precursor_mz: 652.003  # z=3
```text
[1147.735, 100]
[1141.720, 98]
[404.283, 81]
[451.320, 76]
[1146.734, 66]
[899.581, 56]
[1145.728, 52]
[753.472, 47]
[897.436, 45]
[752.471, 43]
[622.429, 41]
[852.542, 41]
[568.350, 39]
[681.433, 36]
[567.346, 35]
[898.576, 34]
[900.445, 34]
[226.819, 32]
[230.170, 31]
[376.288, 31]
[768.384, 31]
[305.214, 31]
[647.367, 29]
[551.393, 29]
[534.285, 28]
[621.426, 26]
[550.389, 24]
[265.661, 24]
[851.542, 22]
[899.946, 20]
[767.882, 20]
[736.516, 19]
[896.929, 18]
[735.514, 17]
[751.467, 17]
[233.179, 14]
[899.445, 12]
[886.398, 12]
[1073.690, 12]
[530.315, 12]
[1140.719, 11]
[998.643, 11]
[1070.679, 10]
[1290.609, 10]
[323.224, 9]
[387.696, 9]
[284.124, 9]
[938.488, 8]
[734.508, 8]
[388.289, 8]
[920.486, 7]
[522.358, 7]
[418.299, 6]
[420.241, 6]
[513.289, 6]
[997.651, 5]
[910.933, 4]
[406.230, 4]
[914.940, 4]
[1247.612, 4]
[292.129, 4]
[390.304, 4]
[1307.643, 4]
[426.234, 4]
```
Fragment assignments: 530.315 [y4]; 265.661 [y4²⁺]; 387.696 [y6²⁺]; 1307.643 [y11]; 767.882 [y13²⁺]; 420.241 [b1]; 534.285 [b2]; 647.367 [b3]; 938.488 [b6]; 513.289 [y4-NH3]; 886.398 [y7-NH3]; 1290.609 [y11-NH3]; 920.486 [b6-H2O]; 305.214 [intact tag]; 768.384 [y13²⁺ 13C]
Likeliest peptide: [TMTpro]-DNIFGSIEEDAQRR - 90%
PTMs: a TMTpro tag on the N-terminus; Theoretical neutral mass: 1952.9877 Da; Cleavages seen: 6 of 13; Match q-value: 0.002; Observed mass: 1952.987 Da

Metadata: Cleavage enzyme: trypsin. Source instrument: Orbitrap Fusion Lumos.